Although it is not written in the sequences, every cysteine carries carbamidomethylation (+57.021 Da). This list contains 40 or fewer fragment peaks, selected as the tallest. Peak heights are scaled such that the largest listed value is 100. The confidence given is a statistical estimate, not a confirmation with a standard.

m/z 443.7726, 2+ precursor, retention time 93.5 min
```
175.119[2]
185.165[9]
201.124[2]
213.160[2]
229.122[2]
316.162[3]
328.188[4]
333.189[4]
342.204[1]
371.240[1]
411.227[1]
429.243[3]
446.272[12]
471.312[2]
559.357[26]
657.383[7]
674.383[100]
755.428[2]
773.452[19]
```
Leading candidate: LVDILSAR (firm, 99%)
Modifications: none; Elemental formula: C39H71N11O12; Calculated monoisotopic mass: 885.5284 Da; Cleavages seen: 6 of 7; From protein: Adenylosuccinate synthetase (BN1205_109530, B9QP78); Observed mass: 885.531 Da; Residues the ladder does not order: S6-A7
Ions assigned: 674.383 [y6] | 559.357 [y5] | 773.452 [y7] | 446.272 [y4] | 185.165 [a2] | 333.189 [y3] | 328.188 [b3] | 429.243 [y4-17] | 316.162 [y3-17] | 175.119 [y1] | 213.160 [b2] | 201.124 [internal-LS] | 342.204 [internal-DIL]

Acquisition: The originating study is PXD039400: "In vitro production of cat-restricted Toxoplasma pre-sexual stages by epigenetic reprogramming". The study covers Homo sapiens and Toxoplasma gondii RH. Experimental condition: strain: RH AP2XII-1 mAID / AP2XI-2 mAID; material: infected human foreskin fibroblast cells; genotype: AP2XII-1 and AP2XI-2 conditional double knockdown (auxin-inducible degron); treatment: indole-3-acetic acid (AP2 depletion); time: 48 h; medium: DMEM with 10% fetal bovine serum. Digest: trypsin. Spectra were acquired on Q Exactive HF.